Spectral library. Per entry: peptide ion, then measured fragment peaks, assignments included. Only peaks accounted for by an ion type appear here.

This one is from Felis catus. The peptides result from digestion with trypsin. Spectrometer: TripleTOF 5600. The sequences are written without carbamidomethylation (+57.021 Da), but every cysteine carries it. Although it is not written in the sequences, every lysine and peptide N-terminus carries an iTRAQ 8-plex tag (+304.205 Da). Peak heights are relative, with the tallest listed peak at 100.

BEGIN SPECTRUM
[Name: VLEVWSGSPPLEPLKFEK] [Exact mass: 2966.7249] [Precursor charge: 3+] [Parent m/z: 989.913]
mass/charge	Relative intensity	Ion
305.21	49.9	intact tag
376.29	21.2	a1
404.28	100.0	b1
451.31	20.9	y1
517.37	51.6	b2
580.36	22.2	y2
646.40	53.9	b3
745.47	60.1	b4
903.56	16.9	y10++
931.54	18.3	b5
1162.64	18.3	b8
1369.85	27.9	y6
END SPECTRUM
ID confidence: 0.99